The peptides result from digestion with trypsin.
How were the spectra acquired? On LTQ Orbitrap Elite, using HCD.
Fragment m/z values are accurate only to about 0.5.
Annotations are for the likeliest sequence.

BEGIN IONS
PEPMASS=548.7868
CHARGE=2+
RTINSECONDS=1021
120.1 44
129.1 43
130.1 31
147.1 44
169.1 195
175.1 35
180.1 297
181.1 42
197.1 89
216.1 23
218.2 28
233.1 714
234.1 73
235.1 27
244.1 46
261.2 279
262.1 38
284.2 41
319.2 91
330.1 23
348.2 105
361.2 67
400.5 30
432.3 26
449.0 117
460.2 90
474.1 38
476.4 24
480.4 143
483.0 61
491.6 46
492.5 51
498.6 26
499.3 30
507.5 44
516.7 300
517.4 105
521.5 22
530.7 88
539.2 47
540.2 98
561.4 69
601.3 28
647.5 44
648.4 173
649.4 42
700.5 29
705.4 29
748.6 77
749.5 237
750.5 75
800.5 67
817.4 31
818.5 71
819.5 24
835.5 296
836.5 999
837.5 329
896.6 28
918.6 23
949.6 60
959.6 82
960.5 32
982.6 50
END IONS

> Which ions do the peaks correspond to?
y1 +R (175.1), y3 +SV (361.2), y4 +V (460.2), y5 +T (561.4), y6 +S (648.4), y7 +T (749.5), y8 +S (836.5), y9 +I (949.6), b2 +M(ox)I (261.2), b3 +S (348.2), y8-H2O (818.5), a1 (120.1), a2 (233.1), parent-H2O++ (540.2), y6 iso1 (649.4), y7 iso1 (750.5), y8 iso1 (837.5)

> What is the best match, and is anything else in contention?
M(ox)ISTSTVSVR, 0.99

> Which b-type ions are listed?
b2 and b3.